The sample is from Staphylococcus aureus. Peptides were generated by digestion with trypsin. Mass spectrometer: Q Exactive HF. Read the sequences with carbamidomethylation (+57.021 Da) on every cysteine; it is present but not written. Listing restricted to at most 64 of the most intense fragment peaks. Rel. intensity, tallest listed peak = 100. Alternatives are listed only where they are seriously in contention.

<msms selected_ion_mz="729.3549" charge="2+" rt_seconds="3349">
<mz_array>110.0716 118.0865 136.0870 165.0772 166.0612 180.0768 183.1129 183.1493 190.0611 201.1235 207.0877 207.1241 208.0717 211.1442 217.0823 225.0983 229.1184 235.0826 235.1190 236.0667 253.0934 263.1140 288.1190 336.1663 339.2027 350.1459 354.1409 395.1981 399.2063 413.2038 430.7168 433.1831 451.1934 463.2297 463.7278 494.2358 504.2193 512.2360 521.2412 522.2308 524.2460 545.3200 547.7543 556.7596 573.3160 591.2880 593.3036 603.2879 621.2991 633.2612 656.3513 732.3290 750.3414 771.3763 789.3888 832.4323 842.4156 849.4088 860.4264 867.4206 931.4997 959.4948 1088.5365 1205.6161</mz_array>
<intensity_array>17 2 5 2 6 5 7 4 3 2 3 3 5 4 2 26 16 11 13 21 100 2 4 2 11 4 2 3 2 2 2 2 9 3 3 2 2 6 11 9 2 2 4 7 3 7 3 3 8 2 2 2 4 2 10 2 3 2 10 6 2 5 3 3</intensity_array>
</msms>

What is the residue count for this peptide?
13 residues in total.

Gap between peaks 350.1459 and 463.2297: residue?
The observed gap, 113.0838, agrees with the residue mass of leucine or isoleucine (L/I), 113.0841.

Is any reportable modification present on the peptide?
Nope.

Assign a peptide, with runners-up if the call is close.
DHPLQPHTDAVEV (confident)

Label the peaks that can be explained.
110.0716: Imm-H | 118.0865: y1 | 183.1493: int PL-28 | 207.1241: int HP-28 | 211.1442: int PL | 217.0823: int TD | 225.0983: a2 | 229.1184: y2-18 | 235.0826: b2-18 | 235.1190: int HP | 253.0934: b2 | 288.1190: int TDA | 336.1663: int PHT | 339.2027: int PLQ | 350.1459: b3 | 354.1409: int HTD | 413.2038: b7^2+ | 451.1934: int PHTD | 463.2297: b4 | 463.7278: b8^2+ | 512.2360: b9-18^2+ | 521.2412: b9^2+ | 522.2308: int PHTDA | 547.7543: b10-18^2+ | 556.7596: b10^2+ | 573.3160: int PLQPH | 591.2880: b5 | 621.2991: int PHTDAV | 849.4088: y8-18 | 867.4206: y8 | 1205.6161: y11

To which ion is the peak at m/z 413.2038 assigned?
The annotation at m/z 413.2038 is b7^2+, which stands for the first 7 residues (DHPLQPH), charge 2+.

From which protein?
Peptide deformylase (def_1, A0A380DNP1), residues 171 to 183; it is shared, with other genes numbering 1.

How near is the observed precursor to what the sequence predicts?
The error is +0.4 ppm, given a calculated m/z of 729.3546.